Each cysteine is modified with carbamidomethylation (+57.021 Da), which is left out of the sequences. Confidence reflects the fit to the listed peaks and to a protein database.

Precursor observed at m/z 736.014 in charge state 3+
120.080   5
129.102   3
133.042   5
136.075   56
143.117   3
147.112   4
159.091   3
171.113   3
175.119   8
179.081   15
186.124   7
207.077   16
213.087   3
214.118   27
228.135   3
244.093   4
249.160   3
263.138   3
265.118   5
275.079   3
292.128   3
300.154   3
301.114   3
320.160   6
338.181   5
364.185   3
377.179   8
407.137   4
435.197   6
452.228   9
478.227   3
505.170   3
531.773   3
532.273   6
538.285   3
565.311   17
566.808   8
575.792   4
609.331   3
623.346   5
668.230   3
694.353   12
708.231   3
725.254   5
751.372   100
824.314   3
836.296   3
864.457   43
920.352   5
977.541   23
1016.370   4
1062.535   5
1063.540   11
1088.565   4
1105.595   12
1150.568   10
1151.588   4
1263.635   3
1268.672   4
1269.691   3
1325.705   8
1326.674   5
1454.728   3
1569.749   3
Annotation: 175.119 is y1 +R; 338.181 is y2 +Y; 452.228 is y3 +N; 565.311 is y4 +I; 694.353 is y5 +E; 751.372 is y6 +G; 864.457 is y7 +L; 977.541 is y8 +L; 1105.595 is y9 +Q; 1268.672 is y10 +Y; 1325.705 is y11 +G; 1454.728 is y12 +E; 214.118 is b2 +(carb)-AV; 377.179 is b3 +Y; 478.227 is b4 +T; 435.197 is y3-NH3; 1088.565 is y9-NH3; 920.352 is b8-H2O; 186.124 is a2; 143.117 is internal-LG-CO; 171.113 is internal-LG; 228.135 is internal-IN; 244.093 is internal-NE; 263.138 is internal-VY; 265.118 is internal-YT; 275.079 is internal-CN; 292.128 is internal-YQ; 300.154 is internal-LGE; 301.114 is internal-NEG; 364.185 is internal-VYT; 505.170 is internal-TCNE; 133.042 is imm C(cam); 136.075 is imm Y
ID: (carb)-AVYTCNEGYQLLGEINYR, probability 0.85 or something unlisted, probability 0.15
Mods: carbamylation on the N-terminus
Calculated mass: 2205.0161 Da
Intensity explained: 72%
Bonds covered: 15 of 17
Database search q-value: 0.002
Species: Homo sapiens
Order taken from the database: A1-V2, C5-N6

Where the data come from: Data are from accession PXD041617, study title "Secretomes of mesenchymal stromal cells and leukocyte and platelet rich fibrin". Sample organism: Homo sapiens. Conditions of this sample: material: L-PRF conditioned medium; extract: conditioned medium, 3 kDa ultrafiltration. Protein cleavage by trypsin. Note that the data were acquired on LTQ Orbitrap Elite with HCD fragmentation.